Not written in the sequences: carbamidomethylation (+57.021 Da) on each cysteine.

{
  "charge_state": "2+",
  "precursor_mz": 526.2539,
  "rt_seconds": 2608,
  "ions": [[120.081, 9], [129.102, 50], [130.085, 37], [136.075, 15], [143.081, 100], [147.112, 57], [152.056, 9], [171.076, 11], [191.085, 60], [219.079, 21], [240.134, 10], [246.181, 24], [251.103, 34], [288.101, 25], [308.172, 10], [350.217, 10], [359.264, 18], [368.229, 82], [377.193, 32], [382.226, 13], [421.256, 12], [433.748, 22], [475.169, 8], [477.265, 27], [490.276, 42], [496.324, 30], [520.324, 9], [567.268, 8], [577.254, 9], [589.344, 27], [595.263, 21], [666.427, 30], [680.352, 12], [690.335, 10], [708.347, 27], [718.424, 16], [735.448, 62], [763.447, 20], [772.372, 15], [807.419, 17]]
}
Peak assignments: 147.11 y1 +K, 246.18 y2 +V, 359.26 y3 +L, 496.32 y4 +H, 666.43 y6 +GL, 219.08 b2 +SM, 129.10 y1-H2O, 130.09 y1-NH3, 735.45 y7-H3PO4, 368.23 y7-H3PO4^2+, 433.75 y8-H3PO4^2+, 288.10 b3-H3PO4, 595.26 b6-H3PO4, 708.35 b7-H3PO4, 807.42 b8-H3PO4, 191.09 a2, 477.27 precursor-H3PO4^2+, 308.17 int GLH, 350.22 int HLV, 421.26 int GLHL, 475.17 int S(+79.97)GLH
Possible sequences:
1. SMS(+79.97)GLHLVK (very strong, 99%)
PTMs: phosphorylation on S3 | Calculated monoisotopic mass: 1050.4933 Da | Explained intensity: 62% | Cleavages seen: 6 of 8 | Observed mass: 1050.493 Da | Peptide ends: one end was not made by the enzyme | Order not shown by the fragments: S1-M2, G4-L5

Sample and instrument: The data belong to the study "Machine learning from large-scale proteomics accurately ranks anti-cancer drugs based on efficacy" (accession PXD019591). Taxonomy: Homo sapiens. Proteolysis: trypsin. The mass spectrometer was Q Exactive Plus.